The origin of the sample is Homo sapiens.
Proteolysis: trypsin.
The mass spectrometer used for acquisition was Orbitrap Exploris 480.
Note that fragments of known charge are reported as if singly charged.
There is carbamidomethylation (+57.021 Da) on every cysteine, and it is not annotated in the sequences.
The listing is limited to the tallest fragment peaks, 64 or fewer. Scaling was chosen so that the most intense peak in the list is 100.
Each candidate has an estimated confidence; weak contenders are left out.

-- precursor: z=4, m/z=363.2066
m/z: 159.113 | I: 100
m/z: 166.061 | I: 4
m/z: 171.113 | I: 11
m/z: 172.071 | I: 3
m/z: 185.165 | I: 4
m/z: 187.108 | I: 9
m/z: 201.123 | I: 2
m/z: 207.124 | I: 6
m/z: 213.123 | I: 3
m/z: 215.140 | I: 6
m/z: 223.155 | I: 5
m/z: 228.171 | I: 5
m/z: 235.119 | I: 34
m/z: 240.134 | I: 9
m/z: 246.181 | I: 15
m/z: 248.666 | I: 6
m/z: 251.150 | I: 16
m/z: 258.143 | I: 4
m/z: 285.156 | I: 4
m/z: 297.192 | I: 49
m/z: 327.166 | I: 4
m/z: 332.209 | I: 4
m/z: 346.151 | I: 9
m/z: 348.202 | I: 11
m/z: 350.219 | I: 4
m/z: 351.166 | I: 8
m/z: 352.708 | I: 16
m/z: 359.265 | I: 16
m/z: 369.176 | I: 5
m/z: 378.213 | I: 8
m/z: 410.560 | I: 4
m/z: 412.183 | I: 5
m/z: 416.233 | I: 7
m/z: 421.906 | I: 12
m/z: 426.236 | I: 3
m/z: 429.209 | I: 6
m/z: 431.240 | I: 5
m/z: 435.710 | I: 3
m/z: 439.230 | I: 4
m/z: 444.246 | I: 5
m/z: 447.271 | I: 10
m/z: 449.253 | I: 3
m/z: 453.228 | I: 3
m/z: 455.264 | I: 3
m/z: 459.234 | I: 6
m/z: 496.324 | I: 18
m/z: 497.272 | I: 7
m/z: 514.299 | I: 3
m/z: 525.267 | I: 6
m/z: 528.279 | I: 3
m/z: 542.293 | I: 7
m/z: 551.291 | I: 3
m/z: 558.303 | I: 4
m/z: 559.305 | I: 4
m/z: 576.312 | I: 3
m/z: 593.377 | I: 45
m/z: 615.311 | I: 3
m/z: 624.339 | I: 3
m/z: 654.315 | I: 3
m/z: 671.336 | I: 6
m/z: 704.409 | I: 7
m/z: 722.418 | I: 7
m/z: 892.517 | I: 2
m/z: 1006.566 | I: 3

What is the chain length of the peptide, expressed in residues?
A total of 13 residues.

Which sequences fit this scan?
SVKENGLEPHLVK [99%]

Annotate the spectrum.
159.113 (a2), 171.113 (internal GL), 172.071 (internal NG), 187.108 (b2), 207.124 (internal PH-CO), 223.155 (internal HL-CO), 228.171 (y2-H2O), 235.119 (internal PH), 240.134 (internal KE-H2O), 246.181 (y2), 248.666 (y4++), 251.150 (internal HL), 258.143 (internal KE), 285.156 (internal NGL), 297.192 (y5++), 348.202 (internal PHL), 350.219 (internal HLV), 352.708 (y6-H2O++), 359.265 (y3), 421.906 (y11+++), 426.236 (b4-H2O), 429.209 (internal KENG), 444.246 (b4), 447.271 (internal PHLV), 496.324 (y4), 559.305 (y10-H2O++), 593.377 (y5), 615.311 (b6), 704.409 (y6-H2O), 722.418 (y6), 892.517 (y8), 1006.566 (y9)

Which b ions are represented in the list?
b2, b4 and b6.

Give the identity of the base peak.
m/z 159.113, ion a2, the first 2 residues (SV), charge 1+, minus CO.

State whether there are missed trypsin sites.
1 missed: after K3.

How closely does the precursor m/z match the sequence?
We calculate m/z 363.2070, so the error is -1.0 ppm.